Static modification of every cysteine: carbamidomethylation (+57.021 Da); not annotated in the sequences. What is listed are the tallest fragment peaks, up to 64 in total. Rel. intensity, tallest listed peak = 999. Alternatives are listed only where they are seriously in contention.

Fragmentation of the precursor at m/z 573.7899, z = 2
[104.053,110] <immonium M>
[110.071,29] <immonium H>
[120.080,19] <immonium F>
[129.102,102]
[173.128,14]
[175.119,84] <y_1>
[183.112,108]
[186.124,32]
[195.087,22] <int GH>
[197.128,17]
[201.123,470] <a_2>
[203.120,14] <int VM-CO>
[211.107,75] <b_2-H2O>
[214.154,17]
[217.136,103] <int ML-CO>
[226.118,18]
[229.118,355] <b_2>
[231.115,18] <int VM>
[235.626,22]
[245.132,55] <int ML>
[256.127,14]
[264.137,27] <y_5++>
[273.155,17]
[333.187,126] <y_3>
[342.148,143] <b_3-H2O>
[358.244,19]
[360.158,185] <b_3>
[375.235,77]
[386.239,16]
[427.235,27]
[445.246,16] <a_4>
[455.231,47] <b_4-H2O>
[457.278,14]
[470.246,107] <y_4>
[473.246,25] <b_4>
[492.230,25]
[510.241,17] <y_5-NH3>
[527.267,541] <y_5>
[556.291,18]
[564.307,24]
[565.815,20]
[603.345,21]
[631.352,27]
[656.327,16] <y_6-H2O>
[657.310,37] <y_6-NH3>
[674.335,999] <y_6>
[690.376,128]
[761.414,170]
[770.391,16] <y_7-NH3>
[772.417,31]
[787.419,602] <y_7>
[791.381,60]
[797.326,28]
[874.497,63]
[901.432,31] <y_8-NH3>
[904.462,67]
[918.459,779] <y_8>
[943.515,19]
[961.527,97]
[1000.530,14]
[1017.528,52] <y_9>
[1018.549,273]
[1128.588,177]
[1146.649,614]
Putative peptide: EVMLFGHGTR - firm, 99%
Modifications: none | Calculated monoisotopic mass: 1145.5652 Da | Bond coverage: 8 of 9 | Observed mass: 1145.565 Da | Stretches of unproven order: G8-T9

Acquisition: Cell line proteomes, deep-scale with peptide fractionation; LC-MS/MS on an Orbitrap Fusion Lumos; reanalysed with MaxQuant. The enzyme used for digestion was trypsin. Source instrument: Orbitrap Fusion Lumos.